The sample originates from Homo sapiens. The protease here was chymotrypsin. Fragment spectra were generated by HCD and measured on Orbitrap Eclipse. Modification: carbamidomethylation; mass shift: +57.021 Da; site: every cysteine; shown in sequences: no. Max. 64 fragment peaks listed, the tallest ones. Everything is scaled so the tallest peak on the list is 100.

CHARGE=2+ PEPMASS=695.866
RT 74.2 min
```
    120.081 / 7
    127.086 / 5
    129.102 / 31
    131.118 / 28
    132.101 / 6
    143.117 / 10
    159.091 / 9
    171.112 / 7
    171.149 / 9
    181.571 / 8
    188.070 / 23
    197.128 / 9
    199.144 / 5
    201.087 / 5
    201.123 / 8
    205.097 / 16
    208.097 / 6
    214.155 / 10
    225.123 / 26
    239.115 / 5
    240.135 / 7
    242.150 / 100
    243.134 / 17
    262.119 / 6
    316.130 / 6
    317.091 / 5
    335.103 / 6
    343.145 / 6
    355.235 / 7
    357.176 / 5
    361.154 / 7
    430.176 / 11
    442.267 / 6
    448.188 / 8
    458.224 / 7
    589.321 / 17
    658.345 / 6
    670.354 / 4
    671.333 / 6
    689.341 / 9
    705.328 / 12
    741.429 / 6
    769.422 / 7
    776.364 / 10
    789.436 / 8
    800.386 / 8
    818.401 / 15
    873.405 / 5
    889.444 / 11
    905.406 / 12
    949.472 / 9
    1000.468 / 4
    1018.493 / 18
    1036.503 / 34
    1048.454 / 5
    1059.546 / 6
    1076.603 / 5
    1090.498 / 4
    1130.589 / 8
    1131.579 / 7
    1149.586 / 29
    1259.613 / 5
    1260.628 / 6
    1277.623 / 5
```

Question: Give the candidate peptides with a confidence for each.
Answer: LQISCSLKEAEL
ID confidence: 0.99

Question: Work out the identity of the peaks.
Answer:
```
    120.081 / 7 ?
    127.086 / 5 ?
    129.102 / 31 ?
    131.118 / 28 ?
    132.101 / 6 y1
    143.117 / 10 ?
    159.091 / 9 ?
    171.112 / 7 ?
    171.149 / 9 ?
    181.571 / 8 ?
    188.070 / 23 ?
    197.128 / 9 ?
    199.144 / 5 ?
    201.087 / 5 internal EA
    201.123 / 8 internal IS
    205.097 / 16 ?
    208.097 / 6 ?
    214.155 / 10 a2
    225.123 / 26 b2-NH3
    239.115 / 5 ?
    240.135 / 7 ?
    242.150 / 100 b2
    243.134 / 17 y2-H2O
    262.119 / 6 ?
    316.130 / 6 ?
    317.091 / 5 internal SCS-H2O
    335.103 / 6 internal SCS
    343.145 / 6 internal ISC-H2O
    355.235 / 7 b3
    357.176 / 5 ?
    361.154 / 7 internal ISC
    430.176 / 11 ?
    442.267 / 6 b4
    448.188 / 8 internal ISCS
    458.224 / 7 internal KEAE
    589.321 / 17 y5
    658.345 / 6 ?
    670.354 / 4 ?
    671.333 / 6 ?
    689.341 / 9 b6
    705.328 / 12 ?
    741.429 / 6 ?
    769.422 / 7 ?
    776.364 / 10 ?
    789.436 / 8 y7
    800.386 / 8 ?
    818.401 / 15 ?
    873.405 / 5 ?
    889.444 / 11 ?
    905.406 / 12 ?
    949.472 / 9 y8
    1000.468 / 4 ?
    1018.493 / 18 y9-H2O
    1036.503 / 34 y9
    1048.454 / 5 ?
    1059.546 / 6 b9
    1076.603 / 5 ?
    1090.498 / 4 ?
    1130.589 / 8 b10
    1131.579 / 7 y10-H2O
    1149.586 / 29 y10
    1259.613 / 5 b11
    1260.628 / 6 y11-NH3
    1277.623 / 5 y11
```

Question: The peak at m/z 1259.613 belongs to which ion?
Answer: m/z 1259.613 is identified as b11, representing the first 11 residues (LQISCSLKEAE), charge 1+.

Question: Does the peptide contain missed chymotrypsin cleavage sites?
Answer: 2 missed, following L1 and L7.